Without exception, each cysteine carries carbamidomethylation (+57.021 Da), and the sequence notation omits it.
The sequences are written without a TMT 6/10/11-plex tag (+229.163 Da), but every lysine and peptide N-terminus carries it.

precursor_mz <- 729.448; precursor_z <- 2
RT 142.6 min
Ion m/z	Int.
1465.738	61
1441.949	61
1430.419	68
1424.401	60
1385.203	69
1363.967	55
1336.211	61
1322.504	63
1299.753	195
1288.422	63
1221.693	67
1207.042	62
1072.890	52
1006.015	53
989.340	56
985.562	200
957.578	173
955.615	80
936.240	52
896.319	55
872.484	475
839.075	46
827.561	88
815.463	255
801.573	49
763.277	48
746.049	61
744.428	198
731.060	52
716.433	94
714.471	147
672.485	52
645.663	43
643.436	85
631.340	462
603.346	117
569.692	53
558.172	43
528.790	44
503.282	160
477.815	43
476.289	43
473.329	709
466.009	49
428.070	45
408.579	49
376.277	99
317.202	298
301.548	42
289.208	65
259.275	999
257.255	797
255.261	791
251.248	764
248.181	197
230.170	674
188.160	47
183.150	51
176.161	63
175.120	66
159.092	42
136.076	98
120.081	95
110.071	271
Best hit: SWQIAGLPK
Estimated confidence: 0.99
Also possible: nothing close
Modified residues: only the fixed ones | Bonds covered: 8 of 8 | From protein: Dynein heavy chain, axonemal (MGAL_10B022464, A0A8B6CV28) | Species: Mytilus galloprovincialis | Residues whose order the peaks leave open: none
Annotated peaks:
m/z 159.09: immonium W
m/z 230.17: cleaved tag
m/z 289.21: a1
m/z 317.20: b1
m/z 376.28: y1
m/z 473.33: y2
m/z 503.28: b2
m/z 603.35: a3
m/z 631.34: b3
m/z 643.44: y4
m/z 714.47: y5
m/z 716.43: a4
m/z 744.43: b4
m/z 815.46: b5
m/z 827.56: y6
m/z 872.48: b6
m/z 955.62: y7
m/z 957.58: a7
m/z 985.56: b7

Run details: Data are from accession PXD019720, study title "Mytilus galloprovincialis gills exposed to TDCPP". The sample was sourced from Mytilus galloprovincialis. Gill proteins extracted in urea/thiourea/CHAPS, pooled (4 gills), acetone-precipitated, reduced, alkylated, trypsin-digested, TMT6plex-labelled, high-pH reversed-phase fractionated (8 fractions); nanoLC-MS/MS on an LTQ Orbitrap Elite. Conditions of this sample: run type: fraction series; material: gills; mixed conditions: control, solvent control (acetone) and TDCPP 10 µg/L at 7 and 28 days; extract: high pH reversed-phase peptide fraction; fraction: fraction 8. The digesting enzyme was trypsin. MS/MS acquired on LTQ Orbitrap Elite.